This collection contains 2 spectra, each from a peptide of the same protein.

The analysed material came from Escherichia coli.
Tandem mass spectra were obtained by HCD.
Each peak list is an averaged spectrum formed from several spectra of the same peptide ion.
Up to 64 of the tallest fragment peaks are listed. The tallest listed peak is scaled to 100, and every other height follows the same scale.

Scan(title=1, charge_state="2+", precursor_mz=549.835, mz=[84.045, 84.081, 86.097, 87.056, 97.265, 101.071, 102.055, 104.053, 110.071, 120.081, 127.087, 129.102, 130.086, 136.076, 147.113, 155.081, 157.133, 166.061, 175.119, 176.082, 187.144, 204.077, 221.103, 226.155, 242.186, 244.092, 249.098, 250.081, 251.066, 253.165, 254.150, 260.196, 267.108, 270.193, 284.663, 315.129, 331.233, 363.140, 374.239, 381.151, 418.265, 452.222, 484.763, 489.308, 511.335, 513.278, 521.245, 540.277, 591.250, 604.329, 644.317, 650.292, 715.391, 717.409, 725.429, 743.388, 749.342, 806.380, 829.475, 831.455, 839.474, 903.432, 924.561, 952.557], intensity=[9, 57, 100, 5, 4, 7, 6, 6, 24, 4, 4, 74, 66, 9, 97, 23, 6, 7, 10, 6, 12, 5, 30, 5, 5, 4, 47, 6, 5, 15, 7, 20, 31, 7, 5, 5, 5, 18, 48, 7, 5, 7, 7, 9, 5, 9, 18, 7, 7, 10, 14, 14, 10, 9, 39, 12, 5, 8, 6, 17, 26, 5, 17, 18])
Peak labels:
  86.097 imm L/I
  147.113 y1
  129.102 y1-H2O
  130.086 y1-NH3
  84.081 imm K-NH3
  374.239 y4
  725.429 b6
  839.474 b8
  260.196 y2
  952.557 b9
  924.561 a9
  253.165 b2-NH3
  84.045 imm Q-NH3
  101.071 imm Q
  270.193 b2
  829.475 y8
  242.186 y2-H2O
  511.335 b4
Top candidate: IRLQVDGGLK
Estimated probability: 99%

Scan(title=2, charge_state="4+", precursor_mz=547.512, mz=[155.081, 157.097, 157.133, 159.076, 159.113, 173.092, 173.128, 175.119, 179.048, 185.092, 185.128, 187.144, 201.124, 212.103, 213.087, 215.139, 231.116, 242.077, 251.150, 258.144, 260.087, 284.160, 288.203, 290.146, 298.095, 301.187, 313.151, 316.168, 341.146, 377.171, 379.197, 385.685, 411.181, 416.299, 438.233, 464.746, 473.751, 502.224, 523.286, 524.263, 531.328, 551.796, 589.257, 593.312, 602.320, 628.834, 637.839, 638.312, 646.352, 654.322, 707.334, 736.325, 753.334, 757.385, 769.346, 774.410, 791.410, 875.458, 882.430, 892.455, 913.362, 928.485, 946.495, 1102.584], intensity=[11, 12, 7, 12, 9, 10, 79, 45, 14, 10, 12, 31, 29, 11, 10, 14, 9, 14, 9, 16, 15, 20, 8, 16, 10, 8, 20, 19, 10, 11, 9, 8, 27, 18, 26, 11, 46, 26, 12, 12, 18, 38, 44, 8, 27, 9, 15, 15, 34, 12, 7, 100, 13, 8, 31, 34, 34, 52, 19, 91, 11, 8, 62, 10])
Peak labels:
  946.495 y8
  875.458 y7
  473.751 y8++
  175.119 y1
  551.796 y10++
  646.352 y5
  774.410 y6
  411.181 b3
  602.320 y11++
  438.233 y7++
  316.168 y8+++
  416.299 y3
  531.328 y4
  258.144 int. TGV
  638.312 b5
  637.839 y12++
  753.334 b6
  157.097 int. GV
  524.263 b4
  523.286 y9++
  159.076 int. TG
  377.171 b6++
  913.362 b7
  464.746 y8-H2O++
  155.081 int. AT-H2O
  298.095 int. C[Carbamidomethyl]H
  173.092 int. AT
  1102.584 y10
  379.197 y6-NH3++
  251.150 int. HL
  628.834 y12-H2O++
  757.385 y6-NH3
  288.203 y2
  593.312 y11-H2O++
  928.485 y8-H2O
Top candidate: IC[Carbamidomethyl]HLNN[Deamidated]C[Carbamidomethyl]ATGVATQDDKLR
Estimated probability: 90%
Next best: IC[Carbamidomethyl]HLN[Deamidated]NC[Carbamidomethyl]ATGVATQDDKLR (5%)

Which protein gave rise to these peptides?
Glutamate synthase [NADPH] large chain (gltB, P09831).

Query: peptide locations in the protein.
IRLQVDGGLK (1065-1074), ICHLNNCATGVATQDDKLR (1107-1125).

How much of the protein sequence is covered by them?
2% of the sequence (29 out of 1486 residues).